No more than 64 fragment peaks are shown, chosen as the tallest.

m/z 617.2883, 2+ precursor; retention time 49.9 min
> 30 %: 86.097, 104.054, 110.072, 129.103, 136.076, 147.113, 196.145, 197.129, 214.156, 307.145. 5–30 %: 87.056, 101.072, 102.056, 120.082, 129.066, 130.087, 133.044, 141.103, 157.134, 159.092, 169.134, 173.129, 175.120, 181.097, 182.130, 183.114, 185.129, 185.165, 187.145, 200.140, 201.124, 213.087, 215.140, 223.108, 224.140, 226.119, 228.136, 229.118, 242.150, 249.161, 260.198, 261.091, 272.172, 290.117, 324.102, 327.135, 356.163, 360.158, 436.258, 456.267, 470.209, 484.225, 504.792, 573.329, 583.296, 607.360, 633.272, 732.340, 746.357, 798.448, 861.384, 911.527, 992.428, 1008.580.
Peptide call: QIMEVYYC(cam)K - secure
Chemical formula: C55H84N12O16S2; Calculated monoisotopic mass: 1232.5570 Da; Precursor error: +4.1 ppm; Bond coverage: 7 of 8; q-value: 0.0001; Source protein: Uncharacterized protein (KsCSTR_28180, Q1Q0T5); Protein positions: 34-42; Species: Kuenenia stuttgartiensis; Order not fixed by the main ion series: Q1-I2
Fragment ions: 86.097 -> imm. L/I, 101.072 -> a1, 102.056 -> imm. E, 104.054 -> imm. M, 129.103 -> y1-H2O, 130.087 -> y1-NH3, 133.044 -> imm. C(cam), 136.076 -> imm. Y, 147.113 -> y1, 201.124 -> int. EV-CO, 214.156 -> a2, 224.140 -> b2-H2O, 229.118 -> int. EV, 242.150 -> b2, 261.091 -> int. ME, 290.117 -> y2-NH3, 307.145 -> y2, 324.102 -> int. YC(cam), 327.135 -> int. YY, 356.163 -> b3-NH3, 360.158 -> int. MEV, 470.209 -> y3, 484.225 -> b4-H2O, 583.296 -> b5-H2O, 633.272 -> y4, 732.340 -> y5, 746.357 -> b6-H2O, 861.384 -> y6, 992.428 -> y7

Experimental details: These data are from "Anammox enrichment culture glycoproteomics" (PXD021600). Species in the dataset: Candidatus Kuenenia stuttgartensis and Candidatus Brocadia sapporoensis. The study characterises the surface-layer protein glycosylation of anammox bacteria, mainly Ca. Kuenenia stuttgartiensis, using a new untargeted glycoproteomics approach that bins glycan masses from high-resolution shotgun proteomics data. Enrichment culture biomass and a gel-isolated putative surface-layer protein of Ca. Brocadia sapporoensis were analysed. Experimental condition: material: enrichment culture biomass. For digestion, trypsin was used. Fragmentation: HCD; instrument: Q Exactive.